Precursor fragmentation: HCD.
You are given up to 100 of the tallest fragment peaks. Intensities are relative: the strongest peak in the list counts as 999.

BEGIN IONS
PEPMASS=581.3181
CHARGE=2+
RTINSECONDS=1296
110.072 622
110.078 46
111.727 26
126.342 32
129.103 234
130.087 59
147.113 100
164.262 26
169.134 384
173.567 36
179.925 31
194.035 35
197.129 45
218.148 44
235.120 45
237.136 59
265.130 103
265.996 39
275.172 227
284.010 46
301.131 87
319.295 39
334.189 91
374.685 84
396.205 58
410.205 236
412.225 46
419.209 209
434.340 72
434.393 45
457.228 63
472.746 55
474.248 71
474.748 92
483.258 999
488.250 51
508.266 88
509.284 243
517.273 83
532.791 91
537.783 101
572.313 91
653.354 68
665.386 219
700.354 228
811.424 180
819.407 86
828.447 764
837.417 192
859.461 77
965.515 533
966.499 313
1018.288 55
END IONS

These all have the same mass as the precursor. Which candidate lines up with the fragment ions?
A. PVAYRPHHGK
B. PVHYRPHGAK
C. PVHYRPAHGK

B, PVHYRPHGAK. How many b and y ions does each candidate match? 6 for A, 14 for B and 12 for C.

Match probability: 99%
Peaks accounted for: [(110.072, "immonium H"), (129.103, "y(1)-H2O"), (130.087, "y(1)-NH3"), (147.113, "y(1)"), (169.134, "a(2)"), (197.129, "b(2)"), (218.148, "y(2)"), (235.120, "internal PH"), (237.136, "internal VH"), (275.172, "y(3)"), (301.131, "internal HY"), (334.189, "b(3)"), (457.228, "internal HYR"), (472.746, "b(8)++"), (474.748, "y(8)-NH3++"), (483.258, "y(8)++"), (508.266, "b(9)++"), (509.284, "y(5)"), (532.791, "y(9)++"), (572.313, "prec-H2O++"), (653.354, "b(5)"), (665.386, "y(6)"), (811.424, "y(7)-NH3"), (828.447, "y(7)"), (965.515, "y(8)")]